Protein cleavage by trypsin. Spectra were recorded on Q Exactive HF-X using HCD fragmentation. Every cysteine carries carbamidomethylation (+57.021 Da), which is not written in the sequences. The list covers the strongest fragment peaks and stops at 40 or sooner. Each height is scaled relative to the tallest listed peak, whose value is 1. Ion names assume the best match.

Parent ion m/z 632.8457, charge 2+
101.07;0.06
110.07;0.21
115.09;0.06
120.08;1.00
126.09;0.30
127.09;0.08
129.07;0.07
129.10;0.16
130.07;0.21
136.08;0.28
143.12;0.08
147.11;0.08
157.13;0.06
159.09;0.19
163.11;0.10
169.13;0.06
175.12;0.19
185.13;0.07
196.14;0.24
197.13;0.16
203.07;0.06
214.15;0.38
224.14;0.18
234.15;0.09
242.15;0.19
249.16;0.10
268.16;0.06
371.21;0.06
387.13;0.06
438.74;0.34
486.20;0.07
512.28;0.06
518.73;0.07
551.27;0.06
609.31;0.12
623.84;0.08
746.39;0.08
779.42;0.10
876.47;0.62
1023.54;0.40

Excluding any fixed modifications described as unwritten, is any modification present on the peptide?
Reportable modification: yes; acetylation on K5.

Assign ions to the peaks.
y1 +R: 175.12
y4 +TWF: 609.31
y5 +K(ac): 779.42
y6 +P: 876.47
y6++: 438.74
y7 +F: 1023.54
y7++: 512.28
b2 +QI: 242.15
b2-H2O: 224.14
b3-H2O: 371.21
a1: 101.07
a2: 214.15
prec-H2O++: 623.84
int. PK(ac): 268.16
imm(F): 120.08
imm(K(ac)-NH3): 126.09
imm(K(ac)): 143.12
imm(W): 159.09

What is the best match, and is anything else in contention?
QIFPK(ac)TWFR
Match confidence: very strong, 99%
Runners-up: none

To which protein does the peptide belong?
GmrSD restriction endonucleases N-terminal domain-containing protein (SCO6638, O86684), residues 496 to 504.

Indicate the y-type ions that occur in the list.
y1, y4, y5, y6 and y7.